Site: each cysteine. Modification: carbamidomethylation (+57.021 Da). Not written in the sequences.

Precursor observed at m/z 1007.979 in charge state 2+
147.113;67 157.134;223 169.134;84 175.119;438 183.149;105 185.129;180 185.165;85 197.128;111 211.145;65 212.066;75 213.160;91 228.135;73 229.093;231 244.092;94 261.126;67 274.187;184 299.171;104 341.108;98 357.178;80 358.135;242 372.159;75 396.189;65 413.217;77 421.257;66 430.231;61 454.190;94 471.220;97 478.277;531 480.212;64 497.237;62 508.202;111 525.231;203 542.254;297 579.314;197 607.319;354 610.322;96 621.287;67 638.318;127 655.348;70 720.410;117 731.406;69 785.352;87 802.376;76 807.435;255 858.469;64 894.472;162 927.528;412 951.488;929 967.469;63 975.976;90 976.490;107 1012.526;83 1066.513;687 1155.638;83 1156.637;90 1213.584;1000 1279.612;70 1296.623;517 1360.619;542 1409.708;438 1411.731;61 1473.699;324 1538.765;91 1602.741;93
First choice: ALNNELM(ox)FDGSSIEGFVR - confident
Theoretical neutral mass: 2013.9466 Da
Matched intensity: 77%
Bond coverage: 16 of 17
Ion assignments: a(2) at 157.134; y(1) at 175.119; b(2) at 185.129; internal-LN at 228.135; internal-NN at 229.093; internal-NE at 244.092; internal-LM(ox) at 261.126; y(2) at 274.187; b(3) at 299.171; internal-NEL at 357.178; internal-NNE at 358.135; b(4)-NH3 at 396.189; b(4) at 413.217; y(3) at 421.257; internal-LNNE at 471.220; y(4) at 478.277; b(5)-NH3 at 525.231; b(5) at 542.254; y(5) at 607.319; b(6)-NH3 at 638.318; b(6) at 655.348; y(6) at 720.410; b(7)-NH3 at 785.352; b(7) at 802.376; y(7) at 807.435; y(8) at 894.472; y(9) at 951.488; precursor-CH4SO 2+ at 975.976; y(10) at 1066.513; y(11) at 1213.584; y(12)-CH4SO at 1296.623; y(12) at 1360.619; y(13)-CH4SO at 1409.708; y(13) at 1473.699; y(14) at 1602.741

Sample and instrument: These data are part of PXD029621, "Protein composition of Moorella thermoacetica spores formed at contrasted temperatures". The sample originates from Moorella thermoacetica ATCC 39073. The sample: strain: ATCC 39073; material: spores; treatment: sporulation at 55 °C; medium: meat liver agar; extract: total spore protein extract. Digestion enzyme: trypsin. Fragment spectra were generated by HCD and measured on Exactive Plus.